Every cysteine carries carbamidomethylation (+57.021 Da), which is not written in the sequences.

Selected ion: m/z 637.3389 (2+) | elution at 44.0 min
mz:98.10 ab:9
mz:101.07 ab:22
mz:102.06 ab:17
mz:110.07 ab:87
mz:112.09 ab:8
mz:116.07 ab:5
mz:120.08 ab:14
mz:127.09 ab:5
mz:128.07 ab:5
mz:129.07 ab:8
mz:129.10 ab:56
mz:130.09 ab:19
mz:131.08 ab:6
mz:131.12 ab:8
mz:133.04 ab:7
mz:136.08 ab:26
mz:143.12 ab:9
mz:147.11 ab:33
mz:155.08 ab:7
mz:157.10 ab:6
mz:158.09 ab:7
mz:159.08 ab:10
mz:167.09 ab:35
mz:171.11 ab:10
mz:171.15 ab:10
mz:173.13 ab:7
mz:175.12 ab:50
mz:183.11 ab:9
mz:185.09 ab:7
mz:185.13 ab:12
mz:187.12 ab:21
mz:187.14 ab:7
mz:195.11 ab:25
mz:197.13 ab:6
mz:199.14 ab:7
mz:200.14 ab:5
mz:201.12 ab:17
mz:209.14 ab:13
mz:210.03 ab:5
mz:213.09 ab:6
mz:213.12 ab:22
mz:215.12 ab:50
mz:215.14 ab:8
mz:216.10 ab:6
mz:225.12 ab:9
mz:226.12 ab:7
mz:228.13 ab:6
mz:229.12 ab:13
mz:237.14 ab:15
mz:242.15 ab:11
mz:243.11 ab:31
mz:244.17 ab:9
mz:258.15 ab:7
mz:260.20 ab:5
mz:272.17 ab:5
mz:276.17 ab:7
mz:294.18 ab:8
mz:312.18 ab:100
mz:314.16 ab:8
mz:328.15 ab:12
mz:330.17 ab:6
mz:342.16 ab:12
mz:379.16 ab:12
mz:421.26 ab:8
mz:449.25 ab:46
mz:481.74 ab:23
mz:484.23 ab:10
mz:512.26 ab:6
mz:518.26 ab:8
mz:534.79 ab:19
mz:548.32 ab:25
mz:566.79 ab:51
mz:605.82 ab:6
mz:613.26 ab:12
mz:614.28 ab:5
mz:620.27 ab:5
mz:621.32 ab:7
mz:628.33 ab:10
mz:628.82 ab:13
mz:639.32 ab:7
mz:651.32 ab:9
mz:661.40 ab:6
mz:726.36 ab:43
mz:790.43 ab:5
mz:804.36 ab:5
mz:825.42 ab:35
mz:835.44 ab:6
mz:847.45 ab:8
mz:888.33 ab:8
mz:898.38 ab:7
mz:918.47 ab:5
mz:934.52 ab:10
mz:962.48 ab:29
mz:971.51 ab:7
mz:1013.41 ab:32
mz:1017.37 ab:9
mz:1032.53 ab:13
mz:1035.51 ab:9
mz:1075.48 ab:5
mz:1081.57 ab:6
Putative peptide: [Delta:H(2)C(2)]-VSVHVIEGDHR, very likely
PTMs: an acetaldehyde adduct on the N-terminus
Precursor error: +4.5 ppm
Intensity explained: 41%
Bond coverage: 8 of 10
Species: Homo sapiens
Observed mass: 1272.663 Da
Order not fixed by the main ion series: V1-S2, V3-H4
Interpreted peaks: 98.10 is a1, 102.06 is imm. E, 110.07 is imm. H, 112.09 is imm. R-NH3, 158.09 is y1-NH3, 175.12 is y1, 185.13 is a2, 195.11 is b2-H2O, 213.12 is b2, 294.18 is b3-H2O, 312.18 is y2, 421.26 is a4, 449.25 is b4, 481.74 is b9^2, 484.23 is y4, 548.32 is b5, 613.26 is y5, 628.33 is precursor-H2O^2, 628.82 is precursor-NH3^2, 661.40 is b6, 726.36 is y6, 825.42 is y7, 847.45 is b8, 962.48 is b9

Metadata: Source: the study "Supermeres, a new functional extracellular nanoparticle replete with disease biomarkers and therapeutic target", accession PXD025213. The sample material stems from Homo sapiens. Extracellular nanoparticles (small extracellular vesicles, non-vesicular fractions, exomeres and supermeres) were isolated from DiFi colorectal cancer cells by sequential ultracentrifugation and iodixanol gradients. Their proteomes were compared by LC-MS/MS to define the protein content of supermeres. Proteolysis: trypsin. Measured on Q Exactive Plus (HCD).